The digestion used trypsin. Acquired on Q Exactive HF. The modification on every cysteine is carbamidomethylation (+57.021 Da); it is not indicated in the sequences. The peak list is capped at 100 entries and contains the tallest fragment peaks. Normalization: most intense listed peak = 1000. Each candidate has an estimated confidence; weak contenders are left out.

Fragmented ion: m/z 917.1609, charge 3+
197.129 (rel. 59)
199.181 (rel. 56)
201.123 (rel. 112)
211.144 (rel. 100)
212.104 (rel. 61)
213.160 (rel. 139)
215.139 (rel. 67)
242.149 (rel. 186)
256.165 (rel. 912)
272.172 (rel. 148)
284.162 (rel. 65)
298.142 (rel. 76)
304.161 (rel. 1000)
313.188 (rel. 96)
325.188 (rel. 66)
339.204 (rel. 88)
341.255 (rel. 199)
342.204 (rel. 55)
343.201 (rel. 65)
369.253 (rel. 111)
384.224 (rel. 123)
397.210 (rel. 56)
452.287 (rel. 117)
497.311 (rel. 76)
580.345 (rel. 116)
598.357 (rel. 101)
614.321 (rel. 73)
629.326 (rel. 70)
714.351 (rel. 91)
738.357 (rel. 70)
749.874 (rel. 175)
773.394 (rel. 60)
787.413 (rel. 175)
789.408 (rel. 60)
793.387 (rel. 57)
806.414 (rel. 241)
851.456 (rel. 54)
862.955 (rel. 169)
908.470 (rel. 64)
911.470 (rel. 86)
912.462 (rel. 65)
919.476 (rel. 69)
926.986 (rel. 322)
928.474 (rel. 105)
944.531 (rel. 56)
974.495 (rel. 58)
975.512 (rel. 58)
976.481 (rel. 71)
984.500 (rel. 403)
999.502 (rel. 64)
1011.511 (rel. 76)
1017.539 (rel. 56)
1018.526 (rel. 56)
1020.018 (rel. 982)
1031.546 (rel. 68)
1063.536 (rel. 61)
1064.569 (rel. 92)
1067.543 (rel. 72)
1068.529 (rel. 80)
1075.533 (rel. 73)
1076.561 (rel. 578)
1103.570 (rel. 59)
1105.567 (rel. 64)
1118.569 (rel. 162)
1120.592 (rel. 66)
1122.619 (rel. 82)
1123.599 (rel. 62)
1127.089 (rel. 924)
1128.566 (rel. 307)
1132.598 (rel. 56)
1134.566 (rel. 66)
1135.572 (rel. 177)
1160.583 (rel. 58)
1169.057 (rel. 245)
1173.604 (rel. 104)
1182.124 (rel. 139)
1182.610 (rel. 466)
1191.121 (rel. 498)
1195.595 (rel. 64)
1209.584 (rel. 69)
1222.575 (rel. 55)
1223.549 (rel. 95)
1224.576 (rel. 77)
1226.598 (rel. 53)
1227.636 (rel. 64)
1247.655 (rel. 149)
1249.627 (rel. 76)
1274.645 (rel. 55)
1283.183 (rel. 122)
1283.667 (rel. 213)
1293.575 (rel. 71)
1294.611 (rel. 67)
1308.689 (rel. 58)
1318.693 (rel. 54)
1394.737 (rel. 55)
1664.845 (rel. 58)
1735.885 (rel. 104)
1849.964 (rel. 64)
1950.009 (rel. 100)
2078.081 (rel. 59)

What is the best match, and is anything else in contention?
* IAALQTLADQLIAAEHYAARPIDER	0.99

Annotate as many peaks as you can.
TL-H2O internal (197.129), PI internal (211.144), TL internal (215.139), LQ internal (242.149), b3 (256.165), y2 (304.161), ALQ internal (313.188), a4 (341.255), b4 (369.253), AALQ internal (384.224), b5 (497.311), b6-H2O (580.345), b6 (598.357), y10^2 (614.321), y5 (629.326), y12^2 (714.351), y13^2 (749.874), y14^2 (806.414), y15^2 (862.955), y16^2 (926.986), y17^2 (984.500), y18-NH3^2 (1011.511), y18^2 (1020.018), y19^2 (1076.561), y20-NH3^2 (1118.569), y20^2 (1127.089), y21-NH3^2 (1182.610), y21^2 (1191.121), y10 (1227.636), y22^2 (1247.655), y23^2 (1283.183), y24^2 (1318.693)

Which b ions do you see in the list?
b3, b4, b5 and b6.

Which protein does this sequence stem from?
Spectrin alpha chain (A0A7M7IPM5), residues 1470 to 1494 (not unique: other genes encoding it, 1).